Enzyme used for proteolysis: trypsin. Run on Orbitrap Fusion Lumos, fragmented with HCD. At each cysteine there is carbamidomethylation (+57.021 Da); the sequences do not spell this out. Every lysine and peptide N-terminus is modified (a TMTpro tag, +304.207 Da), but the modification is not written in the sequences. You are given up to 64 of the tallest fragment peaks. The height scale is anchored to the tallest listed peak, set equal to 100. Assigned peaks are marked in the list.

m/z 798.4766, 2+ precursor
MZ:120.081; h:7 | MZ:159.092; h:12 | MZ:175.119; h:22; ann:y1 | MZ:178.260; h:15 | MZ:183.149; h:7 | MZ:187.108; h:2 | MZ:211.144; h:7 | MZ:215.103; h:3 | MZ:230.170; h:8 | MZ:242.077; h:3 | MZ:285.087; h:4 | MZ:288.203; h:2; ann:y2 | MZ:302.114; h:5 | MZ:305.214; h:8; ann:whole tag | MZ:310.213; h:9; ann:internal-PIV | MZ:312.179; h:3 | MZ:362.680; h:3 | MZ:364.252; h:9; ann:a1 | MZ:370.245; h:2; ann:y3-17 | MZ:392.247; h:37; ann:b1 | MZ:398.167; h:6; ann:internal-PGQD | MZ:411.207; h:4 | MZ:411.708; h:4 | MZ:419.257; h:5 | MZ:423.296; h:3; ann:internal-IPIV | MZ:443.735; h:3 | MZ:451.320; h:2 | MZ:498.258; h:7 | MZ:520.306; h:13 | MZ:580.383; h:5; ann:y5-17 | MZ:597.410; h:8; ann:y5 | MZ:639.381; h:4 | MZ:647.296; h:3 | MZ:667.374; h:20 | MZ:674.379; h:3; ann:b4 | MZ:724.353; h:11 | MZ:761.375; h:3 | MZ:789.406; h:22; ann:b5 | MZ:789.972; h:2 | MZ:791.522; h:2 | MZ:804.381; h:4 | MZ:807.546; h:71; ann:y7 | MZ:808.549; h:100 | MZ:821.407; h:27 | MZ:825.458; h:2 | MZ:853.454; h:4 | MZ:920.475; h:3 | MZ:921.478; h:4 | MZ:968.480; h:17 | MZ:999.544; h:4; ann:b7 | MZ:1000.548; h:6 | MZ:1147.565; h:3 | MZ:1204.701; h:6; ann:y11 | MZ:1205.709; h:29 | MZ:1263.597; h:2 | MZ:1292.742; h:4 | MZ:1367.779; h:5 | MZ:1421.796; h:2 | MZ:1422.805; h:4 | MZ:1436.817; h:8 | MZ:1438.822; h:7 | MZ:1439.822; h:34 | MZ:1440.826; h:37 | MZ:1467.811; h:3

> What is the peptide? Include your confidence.
SPGQDPIPIVLR 0.99
Apparently also in the isolation window: NTFWDVDGSM[Oxidation]VPPEWHR, charge 3, m/z 798.38; its peaks: y2 312.179, y3 498.258, b2 520.306, b3 667.374, y5 724.353, y6 821.407, b4 853.454, y7 920.475, b5 968.480